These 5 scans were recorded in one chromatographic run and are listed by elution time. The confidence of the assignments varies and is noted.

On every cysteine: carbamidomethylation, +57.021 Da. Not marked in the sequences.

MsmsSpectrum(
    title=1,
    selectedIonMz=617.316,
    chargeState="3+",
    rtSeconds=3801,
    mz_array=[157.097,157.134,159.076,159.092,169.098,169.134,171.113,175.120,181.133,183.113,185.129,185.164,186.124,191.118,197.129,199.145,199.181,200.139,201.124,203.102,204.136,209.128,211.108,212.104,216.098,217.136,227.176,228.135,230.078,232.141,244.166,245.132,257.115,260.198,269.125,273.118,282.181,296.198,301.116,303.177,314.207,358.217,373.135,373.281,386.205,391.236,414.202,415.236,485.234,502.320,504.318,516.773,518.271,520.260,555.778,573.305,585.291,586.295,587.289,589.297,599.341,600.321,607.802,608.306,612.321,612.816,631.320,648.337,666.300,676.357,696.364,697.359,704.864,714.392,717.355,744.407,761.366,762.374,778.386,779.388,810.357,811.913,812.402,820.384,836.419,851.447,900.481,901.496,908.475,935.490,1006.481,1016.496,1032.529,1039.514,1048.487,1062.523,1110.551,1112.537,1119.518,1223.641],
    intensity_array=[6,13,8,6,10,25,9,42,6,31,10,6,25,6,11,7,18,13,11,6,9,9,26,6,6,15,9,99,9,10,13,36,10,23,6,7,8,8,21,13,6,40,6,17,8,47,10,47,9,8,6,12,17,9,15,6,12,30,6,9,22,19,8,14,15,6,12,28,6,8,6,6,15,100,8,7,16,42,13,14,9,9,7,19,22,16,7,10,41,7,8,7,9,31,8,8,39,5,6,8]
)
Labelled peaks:
y1 +R: 175.120
y3 +GA: 303.177
y6 +GAS: 518.271
y8 +PV: 714.392
y9 +H: 851.447
y10 +G: 908.475
y11 +M: 1039.514
y11 2+: 520.260
y12 +A: 1110.551
y12 2+: 555.778
y13 +I: 1223.641
y13 2+: 612.321
y15 2+ +GA: 676.357
y16 2+ +G: 704.864
y17 2+ +N[Deamidated]: 762.374
y18 2+ +V: 811.913
b2 +LN: 228.135
y7-NH3: 600.321
y8-NH3: 697.359
b2-NH3: 211.108
b12-NH3: 1119.518
b13-H2O 2+: 608.306
a2: 200.139
int(GAS): 216.098
int(N[Deamidated]GG): 230.078
int(GASG): 273.118
int(N[Deamidated]GGA): 301.116
First choice: LNVN[Deamidated]GGAIAMGHPVGASGAR
Reliability: probable, 90%
Alternatives: none
Mods: deamidation on N4 | Molecular formula: C77H128N26O25S

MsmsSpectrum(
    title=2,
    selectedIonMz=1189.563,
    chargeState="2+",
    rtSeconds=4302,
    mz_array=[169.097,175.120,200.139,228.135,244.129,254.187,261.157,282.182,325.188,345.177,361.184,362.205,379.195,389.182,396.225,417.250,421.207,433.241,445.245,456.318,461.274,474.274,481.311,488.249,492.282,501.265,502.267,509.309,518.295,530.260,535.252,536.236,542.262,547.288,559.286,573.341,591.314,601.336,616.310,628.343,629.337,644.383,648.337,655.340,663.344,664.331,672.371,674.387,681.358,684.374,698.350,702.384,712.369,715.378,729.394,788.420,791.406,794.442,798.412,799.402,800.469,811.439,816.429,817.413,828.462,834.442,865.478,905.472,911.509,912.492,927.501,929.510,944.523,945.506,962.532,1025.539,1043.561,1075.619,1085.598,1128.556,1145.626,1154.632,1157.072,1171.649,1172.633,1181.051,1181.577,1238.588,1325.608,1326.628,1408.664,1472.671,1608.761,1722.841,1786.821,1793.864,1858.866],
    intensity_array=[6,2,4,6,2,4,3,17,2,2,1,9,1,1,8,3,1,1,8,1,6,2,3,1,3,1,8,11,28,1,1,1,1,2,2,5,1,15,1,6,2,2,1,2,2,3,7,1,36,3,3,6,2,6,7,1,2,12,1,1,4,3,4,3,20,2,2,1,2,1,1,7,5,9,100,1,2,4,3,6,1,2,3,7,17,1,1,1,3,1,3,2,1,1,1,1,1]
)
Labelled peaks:
y1 +R: 175.120
y3 +AD: 361.184
y4 +I: 474.274
y6 +PG: 628.343
y7 +Y: 791.406
y11: 1181.577
y12 +G: 1238.588
y13 +S: 1325.608
y14 +M[Oxidation]: 1472.671
y17 +NTV: 1786.821
b2 +KD: 244.129
b5 +LYA: 591.314
b8 +NTV: 905.472
y14-CH4SO: 1408.664
y18-CH4SO: 1793.864
b4-H2O: 502.267
prec-CH4SO 2+: 1157.072
First choice: KDLYANTVM[Oxidation]SGGTTMYPGIADR picked at isotope +1
Reliability: probable, 90%
Alternatives: none
Mods: oxidation on M9 | Molecular formula: C101H161N27O35S2

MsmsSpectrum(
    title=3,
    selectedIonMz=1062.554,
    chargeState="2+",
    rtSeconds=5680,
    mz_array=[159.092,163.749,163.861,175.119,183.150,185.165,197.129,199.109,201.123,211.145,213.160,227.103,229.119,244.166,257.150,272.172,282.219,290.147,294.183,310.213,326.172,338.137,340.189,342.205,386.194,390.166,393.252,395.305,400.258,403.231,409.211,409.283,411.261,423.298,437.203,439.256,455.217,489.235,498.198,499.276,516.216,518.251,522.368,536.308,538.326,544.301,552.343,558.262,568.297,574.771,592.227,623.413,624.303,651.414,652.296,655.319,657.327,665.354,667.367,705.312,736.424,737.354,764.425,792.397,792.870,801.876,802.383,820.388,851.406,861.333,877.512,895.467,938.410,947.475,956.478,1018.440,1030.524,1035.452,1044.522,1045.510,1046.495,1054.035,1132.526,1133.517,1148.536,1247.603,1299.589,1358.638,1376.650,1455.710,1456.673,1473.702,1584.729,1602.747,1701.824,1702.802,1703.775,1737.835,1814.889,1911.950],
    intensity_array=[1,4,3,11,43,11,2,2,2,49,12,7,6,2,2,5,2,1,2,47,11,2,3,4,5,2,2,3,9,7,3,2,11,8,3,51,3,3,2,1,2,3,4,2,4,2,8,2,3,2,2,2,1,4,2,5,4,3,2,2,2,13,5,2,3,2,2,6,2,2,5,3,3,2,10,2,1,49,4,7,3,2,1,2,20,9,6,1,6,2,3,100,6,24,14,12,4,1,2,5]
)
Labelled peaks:
y1 +R: 175.119
y2 +D: 290.147
y3 +L: 403.231
y5 +HD: 655.319
y9: 1035.452
y10 +L: 1148.536
y10 2+: 574.771
y11 +V: 1247.603
y11 2+: 624.303
y12 +E: 1376.650
y13 +P: 1473.702
y13 2+: 737.354
y14 +E: 1602.747
y14 2+: 801.876
y15 +V: 1701.824
y15 2+: 851.406
y16 +I: 1814.889
y17 +P: 1911.950
y17 2+: 956.478
b2 +IV: 213.160
b3 +P: 310.213
b4 +I: 423.298
b5 +V: 522.368
b6 +E: 651.414
b8 +PE: 877.512
y12-H2O: 1358.638
y13-NH3: 1456.673
y14-H2O: 1584.729
y14-H2O 2+: 792.870
y17-H2O 2+: 947.475
a2: 185.165
a3: 282.219
a4: 395.305
a6: 623.413
prec-NH3 2+: 1054.035
int(PI-CO): 183.150
int(VP): 197.129
int(EP-CO): 199.109
int(VE-CO): 201.123
int(PI): 211.145
int(EP): 227.103
int(VE): 229.119
int(VEP): 326.172
int(IVE): 342.205
int(VPIV): 409.283
int(PIVE): 439.256
int(VEPE): 455.217
int(PIVEP): 536.308
int(PIVEPE): 665.354
y14 2+ M+1: 802.383
First choice: IVPIVEPEVLPD[Dehydrated]GEHDLDR
Reliability: possible, 60%
Alternatives: IVPIVEPEVLPDGE[Dehydrated]HDLDR, unlikely, 25%
The site of the modification is ambiguous.

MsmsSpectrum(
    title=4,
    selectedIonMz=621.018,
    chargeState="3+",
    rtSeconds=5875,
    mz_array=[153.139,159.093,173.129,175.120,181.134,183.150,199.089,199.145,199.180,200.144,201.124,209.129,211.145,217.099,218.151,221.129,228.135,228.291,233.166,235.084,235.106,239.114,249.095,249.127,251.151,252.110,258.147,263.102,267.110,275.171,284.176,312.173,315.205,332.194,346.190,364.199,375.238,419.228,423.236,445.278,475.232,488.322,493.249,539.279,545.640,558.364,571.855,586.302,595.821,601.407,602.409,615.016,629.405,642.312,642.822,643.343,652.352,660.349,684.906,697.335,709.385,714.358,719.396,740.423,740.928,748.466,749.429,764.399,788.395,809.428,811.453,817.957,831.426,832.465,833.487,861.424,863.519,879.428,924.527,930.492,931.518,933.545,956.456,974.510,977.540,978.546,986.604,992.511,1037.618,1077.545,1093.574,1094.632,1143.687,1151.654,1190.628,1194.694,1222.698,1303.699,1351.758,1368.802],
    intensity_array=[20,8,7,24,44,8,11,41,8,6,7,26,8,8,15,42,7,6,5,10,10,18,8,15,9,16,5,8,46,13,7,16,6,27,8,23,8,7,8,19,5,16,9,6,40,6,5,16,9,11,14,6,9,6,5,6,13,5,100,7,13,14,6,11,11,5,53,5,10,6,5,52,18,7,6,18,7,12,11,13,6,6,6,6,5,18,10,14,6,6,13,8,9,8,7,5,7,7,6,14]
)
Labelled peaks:
y2 +AK: 218.151
y3 +G: 275.171
y4 +G: 332.194
y5 +L: 445.278
y6 +I: 558.364
y7 +A: 629.405
y7 2+: 315.205
y10 +PFL: 986.604
y11 2+ +R: 571.855
y13 +PE: 1368.802
y13 2+: 684.906
y14 2+ +E: 749.429
y15 2+ +H: 817.957
y15 3+: 545.640
b3 +[Acetyl]-ALH: 364.199
b4 +E: 493.249
b11: 1303.699
b11 2+: 652.352
y2-NH3: 201.124
y3-NH3: 258.147
y13-NH3: 1351.758
y14-H2O 2+: 740.423
b2-H2O: 209.129
b3-H2O: 346.190
b4-H2O: 475.232
b11-H2O 2+: 643.343
a2: 199.145
prec-H2O 3+: 615.016
int(LGG): 228.135
y14-H2O 2+ M+1: 740.928
First choice: [Acetyl]-ALHEPERPFLAILGGAK
Reliability: likely, 80%
Alternatives: none

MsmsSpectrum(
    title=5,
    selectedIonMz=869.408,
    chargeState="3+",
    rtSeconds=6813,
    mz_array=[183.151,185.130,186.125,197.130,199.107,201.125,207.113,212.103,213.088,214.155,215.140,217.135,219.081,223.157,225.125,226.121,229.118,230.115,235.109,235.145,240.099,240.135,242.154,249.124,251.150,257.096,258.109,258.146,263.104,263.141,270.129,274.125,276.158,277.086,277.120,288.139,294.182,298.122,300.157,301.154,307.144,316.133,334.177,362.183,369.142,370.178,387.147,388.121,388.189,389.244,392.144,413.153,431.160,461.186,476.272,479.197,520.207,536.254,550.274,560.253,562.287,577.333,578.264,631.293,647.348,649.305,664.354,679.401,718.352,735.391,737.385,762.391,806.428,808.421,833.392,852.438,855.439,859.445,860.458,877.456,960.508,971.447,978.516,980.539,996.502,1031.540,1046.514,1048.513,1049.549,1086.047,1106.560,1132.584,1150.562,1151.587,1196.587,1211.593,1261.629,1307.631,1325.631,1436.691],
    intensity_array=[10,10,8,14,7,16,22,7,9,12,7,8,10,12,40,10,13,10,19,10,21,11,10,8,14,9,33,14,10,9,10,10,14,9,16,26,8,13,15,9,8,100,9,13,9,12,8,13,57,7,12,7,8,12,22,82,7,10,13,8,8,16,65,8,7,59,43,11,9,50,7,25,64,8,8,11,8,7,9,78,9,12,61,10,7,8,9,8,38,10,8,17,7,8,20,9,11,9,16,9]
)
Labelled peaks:
y2 +EK: 276.158
y3 +L: 389.244
y4 +S: 476.272
y6 +ST: 664.354
y7 +A: 735.391
y8 +A: 806.428
y9 +A: 877.456
y10 +T: 978.516
y11 +A: 1049.549
y12 +M[Oxidation]: 1196.587
y13 +E: 1325.631
b2 +[Acetyl]-LC: 316.133
b3 +Y: 479.197
b4 +V: 578.264
b5 +A: 649.305
b6 +L: 762.391
y2-H2O: 258.146
y9-H2O: 859.445
y10-H2O: 960.508
y11-H2O: 1031.540
y12-CH4SO: 1132.584
y13-CH4SO: 1261.629
y13-H2O: 1307.631
b2-H2O: 298.122
b3-H2O: 461.186
b4-H2O: 560.253
b5-H2O: 631.293
a2: 288.139
a4: 550.274
int(AL): 185.130
int(SL): 201.125
int(AAS-H2O): 212.103
int(M[Oxidation]A): 219.081
int(LD): 229.118
int(AAS): 230.115
int(DF-CO): 235.109
int(YV-CO): 235.145
int(EQ-H2O): 240.099
int(FE-CO): 249.124
int(EQ): 258.109
int(DF): 263.104
int(YV): 263.141
int(EM[Oxidation]): 277.086
int(FE): 277.120
int(ALD): 300.157
int(AAAS): 301.154
int(YVA): 334.177
int(DFE): 392.144
int(DFEQ): 520.207
First choice: [Acetyl]-LCYVALDFEQEM[Oxidation]ATAAASTSLEK
Reliability: probable, 90%
Alternatives: none
Mods: acetylation on the N-terminus and oxidation on M12 | Molecular formula: C112H176N26O41S2

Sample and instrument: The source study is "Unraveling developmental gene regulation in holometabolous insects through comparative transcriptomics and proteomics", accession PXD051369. Derived from Bombyx mori. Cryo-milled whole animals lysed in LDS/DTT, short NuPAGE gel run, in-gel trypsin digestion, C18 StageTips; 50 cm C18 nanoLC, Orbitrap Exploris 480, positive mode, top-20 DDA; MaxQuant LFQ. Sample conditions: material: whole animal; time: pupa, day 3 post-pupation; stage: pupa. The proteins had been digested by trypsin. Which instrument and fragmentation? Orbitrap Exploris 480 and HCD.